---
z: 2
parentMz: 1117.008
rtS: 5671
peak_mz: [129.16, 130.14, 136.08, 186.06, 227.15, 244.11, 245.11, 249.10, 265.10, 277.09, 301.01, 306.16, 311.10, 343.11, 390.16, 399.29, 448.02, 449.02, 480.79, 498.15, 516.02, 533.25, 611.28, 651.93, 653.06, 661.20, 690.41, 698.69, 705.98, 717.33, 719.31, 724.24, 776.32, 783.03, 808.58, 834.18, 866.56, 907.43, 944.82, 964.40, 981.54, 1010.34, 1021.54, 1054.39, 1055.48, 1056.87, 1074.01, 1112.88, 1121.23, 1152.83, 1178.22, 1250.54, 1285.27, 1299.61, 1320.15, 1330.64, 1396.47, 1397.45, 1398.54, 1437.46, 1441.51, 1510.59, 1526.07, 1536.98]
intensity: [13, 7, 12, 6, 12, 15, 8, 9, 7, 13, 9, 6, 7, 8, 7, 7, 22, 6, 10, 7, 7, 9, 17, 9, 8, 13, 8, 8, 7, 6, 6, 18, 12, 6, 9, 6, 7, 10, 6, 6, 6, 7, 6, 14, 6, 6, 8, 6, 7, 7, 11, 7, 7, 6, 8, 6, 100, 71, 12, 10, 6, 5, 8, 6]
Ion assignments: 661.20 = y7, 776.32 = y8, 907.43 = y9, 1054.39 = y10, 1299.61 = y12, 1396.47 = y13, 698.69 = y13 2+, 277.09 = b2, 724.24 = b6, 311.10 = y3-H2O, 249.10 = a2, 136.08 = imm. Y, 1055.48 = y10 isotope, 1397.45 = y13 isotope
Interpretation: IYFGQDIPNMFMDSSSAGPR
ID confidence: probable, 90%
Calculated mass: 2231.9980 Da
Intensity explained: 42%
Backbone bonds with an ion: 8 of 19
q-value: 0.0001
Observed mass: 2232.001 Da

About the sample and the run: Sampled organism(s): Xenopus laevis. Sample details: material: egg extract; extract: biotinylated H3.3 N-terminal tail peptide pull-down, streptavidin beads. Digested with trypsin. Recorded with HCD fragmentation (instrument: Orbitrap Fusion). Expect fragment mass errors of up to 0.5 m/z.